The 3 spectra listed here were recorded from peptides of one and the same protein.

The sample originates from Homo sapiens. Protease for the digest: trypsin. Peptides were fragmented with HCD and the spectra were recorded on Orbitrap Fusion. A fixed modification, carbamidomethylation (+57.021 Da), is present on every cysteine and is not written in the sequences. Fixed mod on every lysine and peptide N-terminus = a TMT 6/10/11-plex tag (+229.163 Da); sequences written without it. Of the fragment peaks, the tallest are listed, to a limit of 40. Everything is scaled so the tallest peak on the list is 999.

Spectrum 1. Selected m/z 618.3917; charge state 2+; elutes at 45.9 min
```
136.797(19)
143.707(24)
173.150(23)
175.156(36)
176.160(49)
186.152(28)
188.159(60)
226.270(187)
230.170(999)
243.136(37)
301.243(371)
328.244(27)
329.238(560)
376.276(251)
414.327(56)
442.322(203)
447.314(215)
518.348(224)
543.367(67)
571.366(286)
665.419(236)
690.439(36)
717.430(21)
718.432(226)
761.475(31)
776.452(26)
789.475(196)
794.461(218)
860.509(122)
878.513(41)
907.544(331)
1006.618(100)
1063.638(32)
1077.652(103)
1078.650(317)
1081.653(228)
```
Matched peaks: y1 +K (376.276); y2 +A (447.314); y3 +A (518.348); y4 +F (665.419); y5 +E (794.461); y6 +I (907.544); b1 +V (329.238); b2 +I (442.322); b3 +E (571.366); b4 +F (718.432); b5 +A (789.475); b6 +A (860.509); y5-H2O (776.452); a1 (301.243); a2 (414.327); a3 (543.367); a4 (690.439); a5 (761.475); IE internal (243.136); tag ion (230.170)
Match: VIEFAAK, 99%

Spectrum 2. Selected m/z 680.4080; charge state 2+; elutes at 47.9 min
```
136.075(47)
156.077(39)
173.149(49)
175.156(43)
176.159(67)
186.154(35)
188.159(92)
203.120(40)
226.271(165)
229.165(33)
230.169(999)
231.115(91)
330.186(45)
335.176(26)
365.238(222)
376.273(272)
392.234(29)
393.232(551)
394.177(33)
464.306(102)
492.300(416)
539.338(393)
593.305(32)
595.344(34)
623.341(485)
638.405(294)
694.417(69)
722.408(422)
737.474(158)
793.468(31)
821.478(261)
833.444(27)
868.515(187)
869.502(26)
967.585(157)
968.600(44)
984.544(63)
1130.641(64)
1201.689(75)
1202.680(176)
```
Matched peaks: y1 +K (376.273); y2 +Y (539.338); y3 +V (638.405); y4 +V (737.474); y5 +M (868.515); y6 +V (967.585); b1 +Y (393.232); b2 +V (492.300); b3 +M (623.341); b4 +V (722.408); b5 +V (821.478); b6 +Y (984.544); a1 (365.238); a2 (464.306); a3 (595.344); a4 (694.417); VM-CO internal (203.120); VM internal (231.115); VMV internal (330.186); imm. Y (136.075); tag ion (230.169)
Match: YVMVVYK, 99%

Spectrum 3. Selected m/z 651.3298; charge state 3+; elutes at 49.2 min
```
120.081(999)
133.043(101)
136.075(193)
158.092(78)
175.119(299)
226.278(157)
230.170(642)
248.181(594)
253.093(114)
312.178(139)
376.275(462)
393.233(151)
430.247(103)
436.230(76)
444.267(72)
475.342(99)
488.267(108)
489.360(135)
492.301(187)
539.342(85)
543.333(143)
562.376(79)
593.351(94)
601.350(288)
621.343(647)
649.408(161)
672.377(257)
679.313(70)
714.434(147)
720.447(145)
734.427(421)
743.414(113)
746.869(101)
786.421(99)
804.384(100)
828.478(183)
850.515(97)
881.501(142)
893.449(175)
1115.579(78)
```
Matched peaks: y1 +R (175.119); y3 +FN (436.230); y5 +QD (679.313); y7 +TL (893.449); b2 +EA (430.247); b3 +L (543.333); b4 +E (672.377); b5 +N (786.421); y1-NH3 (158.092); imm. F (120.081); imm. C(cam) (133.043); tag ion (230.170)
Match: EALENCITLQDFNR, 99%

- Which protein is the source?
  Condensin complex subunit 3 (NCAPG, Q9BPX3).

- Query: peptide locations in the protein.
  YVMVVYK (54-60), VIEFAAK (68-74), EALENCITLQDFNR (504-517).

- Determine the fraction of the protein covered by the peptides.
  Out of 1015 residues, 28; that is 3%.